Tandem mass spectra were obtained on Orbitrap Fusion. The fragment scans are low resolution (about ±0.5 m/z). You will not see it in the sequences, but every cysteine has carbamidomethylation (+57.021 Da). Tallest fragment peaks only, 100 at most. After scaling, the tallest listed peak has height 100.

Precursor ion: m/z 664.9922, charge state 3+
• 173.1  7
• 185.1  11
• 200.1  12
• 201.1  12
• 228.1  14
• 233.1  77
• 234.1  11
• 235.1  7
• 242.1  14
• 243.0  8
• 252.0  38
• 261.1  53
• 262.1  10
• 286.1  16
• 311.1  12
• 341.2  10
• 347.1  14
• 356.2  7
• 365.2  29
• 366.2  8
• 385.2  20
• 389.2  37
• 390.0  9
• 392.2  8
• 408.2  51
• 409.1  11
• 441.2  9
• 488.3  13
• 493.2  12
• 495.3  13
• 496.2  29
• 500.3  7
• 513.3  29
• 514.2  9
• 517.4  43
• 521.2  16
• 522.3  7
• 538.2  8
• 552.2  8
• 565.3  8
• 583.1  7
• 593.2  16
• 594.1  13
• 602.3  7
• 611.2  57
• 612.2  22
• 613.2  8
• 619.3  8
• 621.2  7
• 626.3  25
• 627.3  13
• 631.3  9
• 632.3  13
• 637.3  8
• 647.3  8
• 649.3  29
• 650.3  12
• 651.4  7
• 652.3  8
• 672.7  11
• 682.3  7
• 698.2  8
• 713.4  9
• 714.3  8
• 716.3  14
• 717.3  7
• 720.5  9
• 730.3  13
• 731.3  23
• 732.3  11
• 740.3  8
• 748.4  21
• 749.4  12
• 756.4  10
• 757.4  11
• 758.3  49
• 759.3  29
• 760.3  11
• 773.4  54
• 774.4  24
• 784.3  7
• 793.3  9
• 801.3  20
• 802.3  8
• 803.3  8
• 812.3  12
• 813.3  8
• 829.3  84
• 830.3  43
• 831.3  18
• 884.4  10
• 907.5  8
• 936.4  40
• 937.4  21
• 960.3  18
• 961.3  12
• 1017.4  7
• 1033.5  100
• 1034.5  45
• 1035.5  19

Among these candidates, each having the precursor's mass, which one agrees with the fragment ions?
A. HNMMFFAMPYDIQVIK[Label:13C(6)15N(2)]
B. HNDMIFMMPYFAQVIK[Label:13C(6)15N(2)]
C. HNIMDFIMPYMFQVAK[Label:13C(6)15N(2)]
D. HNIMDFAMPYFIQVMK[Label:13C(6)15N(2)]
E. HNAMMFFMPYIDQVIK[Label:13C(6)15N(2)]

Answer: D (HNIMDFAMPYFIQVMK[Label:13C(6)15N(2)]). The b and y ion matches total 6 for A, 8 for B, 10 for C, 17 for D and 6 for E.

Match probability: 0.99
Fragment ions: y2 = 286.1 | y3 = 385.2 | y4 = 513.3 | y5 = 626.3 | y6 = 773.4 | y7 = 936.4 | y8 = 1033.5 | y8++ = 517.4 | b2 = 252.0 | b3 = 365.2 | b4 = 496.2 | b5 = 611.2 | b6 = 758.3 | b7 = 829.3 | b8 = 960.3 | y4-H2O = 495.3 | y6-NH3 = 756.4 | b5-H2O = 593.2 | b7-NH3 = 812.3 | a6 = 730.3 | a7 = 801.3 | b3 M+1 = 366.2 | y4 M+1 = 514.2 | b5 M+1 = 612.2 | y5 M+1 = 627.3 | b6 M+1 = 759.3 | y6 M+1 = 774.4 | b7 M+1 = 830.3 | y7 M+1 = 937.4 | b8 M+1 = 961.3 | y8 M+1 = 1034.5